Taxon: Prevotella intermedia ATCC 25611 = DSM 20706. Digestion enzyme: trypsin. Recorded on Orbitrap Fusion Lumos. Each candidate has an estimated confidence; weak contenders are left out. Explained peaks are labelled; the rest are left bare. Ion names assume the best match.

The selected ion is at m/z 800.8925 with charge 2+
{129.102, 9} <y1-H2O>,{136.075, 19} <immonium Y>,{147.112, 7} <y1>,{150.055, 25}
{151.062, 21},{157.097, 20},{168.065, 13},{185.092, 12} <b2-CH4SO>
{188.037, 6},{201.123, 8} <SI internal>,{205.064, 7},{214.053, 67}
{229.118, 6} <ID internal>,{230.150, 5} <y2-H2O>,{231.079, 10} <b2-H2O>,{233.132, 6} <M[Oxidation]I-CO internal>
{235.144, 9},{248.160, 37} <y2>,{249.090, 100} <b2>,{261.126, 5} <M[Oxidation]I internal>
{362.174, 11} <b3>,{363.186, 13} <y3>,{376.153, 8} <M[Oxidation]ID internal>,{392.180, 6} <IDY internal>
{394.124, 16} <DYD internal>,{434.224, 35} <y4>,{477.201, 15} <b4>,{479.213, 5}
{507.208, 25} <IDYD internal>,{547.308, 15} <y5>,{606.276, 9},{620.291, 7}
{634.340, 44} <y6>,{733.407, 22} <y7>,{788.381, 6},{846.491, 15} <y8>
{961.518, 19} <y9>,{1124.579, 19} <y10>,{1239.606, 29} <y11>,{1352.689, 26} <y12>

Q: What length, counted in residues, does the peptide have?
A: 14 residues long.

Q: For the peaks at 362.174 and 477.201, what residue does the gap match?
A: They sit 115.027 apart, and that matches aspartate (D) (residue mass 115.027).

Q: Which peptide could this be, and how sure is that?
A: TM[Oxidation]IDYDIVSIADTK
Chance of being right: 99%

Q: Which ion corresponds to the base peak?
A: You are looking at b2 at m/z 249.090, which corresponds to the first 2 residues (TM), charge 1+.

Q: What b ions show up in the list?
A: b2, b3 and b4.